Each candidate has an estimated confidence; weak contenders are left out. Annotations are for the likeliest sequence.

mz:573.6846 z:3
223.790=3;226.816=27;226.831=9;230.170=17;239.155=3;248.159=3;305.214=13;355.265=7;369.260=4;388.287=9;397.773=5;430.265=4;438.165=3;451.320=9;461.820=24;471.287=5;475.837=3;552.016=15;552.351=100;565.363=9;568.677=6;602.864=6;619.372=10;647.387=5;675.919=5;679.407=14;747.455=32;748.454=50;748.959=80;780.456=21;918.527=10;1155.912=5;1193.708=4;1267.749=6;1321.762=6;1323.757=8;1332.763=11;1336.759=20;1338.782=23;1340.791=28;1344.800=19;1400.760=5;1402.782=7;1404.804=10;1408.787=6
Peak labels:
* 305.214 = intact tag
* 369.260 = b1²⁺
* 397.773 = b2²⁺
* 451.320 = y1
* 471.287 = b3²⁺
* 552.351 = precursor-CH4SO³⁺
* 565.363 = y2
* 679.407 = y3
* 918.527 = y6-CH4SO
Call: [TMTpro]-K[TMTpro]GM[Oxidation]VNNK[TMTpro] 0.90
Chemical formula: C56[13C]21H134N14[15N]6O20S
Theoretical neutral mass: 1718.0331 Da
Precursor error: -0.6 ppm
Neutral mass: 1718.032 Da
Order taken from the database: none

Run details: Digest: trypsin. Mass spectrometer: Orbitrap Fusion Lumos.